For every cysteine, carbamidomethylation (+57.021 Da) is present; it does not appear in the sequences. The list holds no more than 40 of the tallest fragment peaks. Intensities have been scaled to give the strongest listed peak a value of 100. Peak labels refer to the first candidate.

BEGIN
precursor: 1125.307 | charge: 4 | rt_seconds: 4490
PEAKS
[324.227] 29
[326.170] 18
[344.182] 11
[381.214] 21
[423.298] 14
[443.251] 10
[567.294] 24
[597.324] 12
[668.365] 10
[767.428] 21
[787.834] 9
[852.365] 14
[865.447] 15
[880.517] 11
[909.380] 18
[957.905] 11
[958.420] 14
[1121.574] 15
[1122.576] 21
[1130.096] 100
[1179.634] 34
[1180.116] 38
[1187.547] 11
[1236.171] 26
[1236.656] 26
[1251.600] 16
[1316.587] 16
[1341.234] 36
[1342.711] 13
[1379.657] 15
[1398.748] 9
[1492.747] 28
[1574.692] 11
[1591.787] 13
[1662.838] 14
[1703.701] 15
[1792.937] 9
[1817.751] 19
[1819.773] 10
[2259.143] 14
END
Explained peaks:
ion	m/z
y(3) +FSK	381.214
y(4) +W	567.294
y(7) +ANL	865.447
y(9) +EQ	1122.576
y(10) +E	1251.600
y(11) +Q	1379.657
y(12) +L	1492.747
y(13) +V	1591.787
y(14) +A	1662.838
y(19)	2259.143
y(19)++	1130.096
y(20)++ +V	1179.634
y(21)++ +L	1236.171
y(23)++ +PL	1341.234
b(3) +LTE	344.182
b(4) +V	443.251
b(10)	1187.547
b(11) +E	1316.587
b(13) +EE	1574.692
b(13)++	787.834
b(14) +E	1703.701
b(14)++	852.365
b(15) +N	1817.751
b(15)++	909.380
b(16)++ +P	957.905
y(19)-NH3++	1121.574
b(3)-H2O	326.170
internal-PLL	324.227
internal-PLLV	423.298
internal-PLEEK	597.324
internal-PLEEKA	668.365
Ranking:
* LTEVQDDKEEEEEENPLLVPLEEKAVLQEEQANLWFSK (prob. 0.99)
Formula: C198H309N47O72
Theoretical neutral mass: 4497.1963 Da
Share of listed intensity explained: 80%
Bond coverage: 20 of 37
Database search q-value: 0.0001
Source protein: pre-rRNA 2'-O-ribose RNA methyltransferase FTSJ3 (FTSJ3, Q8IY81)
Residues: 495-532
Organism: Homo sapiens
Residues the ladder does not order: L1-E3, Q5-E10, P20-K24, E30-Q31, A32-L34, F36-K38

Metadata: The biological source of the sample is Homo sapiens. Recorded for this sample: strain: HEK293; material: cells; extract: FLAG immunoprecipitation. Proteolytic enzyme: trypsin. Fragmentation: HCD; instrument: Q Exactive HF.